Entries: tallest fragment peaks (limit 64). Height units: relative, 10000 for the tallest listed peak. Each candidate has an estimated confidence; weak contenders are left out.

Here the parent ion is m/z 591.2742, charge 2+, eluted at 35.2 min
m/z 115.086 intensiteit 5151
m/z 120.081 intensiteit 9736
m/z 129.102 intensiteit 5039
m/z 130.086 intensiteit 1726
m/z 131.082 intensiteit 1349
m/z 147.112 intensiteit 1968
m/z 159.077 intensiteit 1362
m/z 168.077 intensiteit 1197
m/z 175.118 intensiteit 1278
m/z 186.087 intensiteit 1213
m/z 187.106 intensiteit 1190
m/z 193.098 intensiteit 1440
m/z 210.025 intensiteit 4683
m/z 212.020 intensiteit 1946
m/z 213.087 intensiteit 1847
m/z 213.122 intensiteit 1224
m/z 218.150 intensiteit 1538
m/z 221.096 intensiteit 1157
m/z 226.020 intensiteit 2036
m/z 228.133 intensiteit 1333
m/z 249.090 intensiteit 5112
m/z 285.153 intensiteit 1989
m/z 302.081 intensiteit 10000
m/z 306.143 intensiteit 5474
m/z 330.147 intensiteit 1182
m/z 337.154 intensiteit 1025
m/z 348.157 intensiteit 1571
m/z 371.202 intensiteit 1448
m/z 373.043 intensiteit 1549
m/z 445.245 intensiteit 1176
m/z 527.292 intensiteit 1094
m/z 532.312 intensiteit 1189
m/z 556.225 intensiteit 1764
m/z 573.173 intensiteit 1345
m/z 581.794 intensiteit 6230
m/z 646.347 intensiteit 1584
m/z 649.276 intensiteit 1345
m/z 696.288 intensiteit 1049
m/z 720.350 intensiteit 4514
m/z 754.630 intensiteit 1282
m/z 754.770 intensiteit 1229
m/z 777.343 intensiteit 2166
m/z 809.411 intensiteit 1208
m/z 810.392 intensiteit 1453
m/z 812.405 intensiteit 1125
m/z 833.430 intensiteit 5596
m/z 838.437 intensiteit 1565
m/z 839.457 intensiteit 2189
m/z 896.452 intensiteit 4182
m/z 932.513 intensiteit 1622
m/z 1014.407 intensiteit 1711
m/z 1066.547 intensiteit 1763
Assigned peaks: 147.112 [y1+], 371.202 [y3+], 649.276 [y5+], 159.077 [b2+], 306.143 [b3+], 129.102 [y1-H2O+], 130.086 [y1-NH3+], 812.405 [y7-CH4SO+], 131.082 [a2+], 120.081 [immonium F]
Leading candidate: TGFVQM[Oxidation]MHSK - tentative, 60%; alternatively TGFVQMM[Oxidation]HSK - speculative, 35%
Localization is not certain.
From protein: GMP reductase (guaC, A0A3Q8CLI5)
Protein positions: 74-83
Organism: Liquorilactobacillus hordei

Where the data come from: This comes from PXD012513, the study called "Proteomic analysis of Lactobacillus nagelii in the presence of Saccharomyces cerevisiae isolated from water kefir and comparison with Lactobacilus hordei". Digestion enzyme: trypsin. How were the spectra acquired? On Q Exactive HF, using HCD.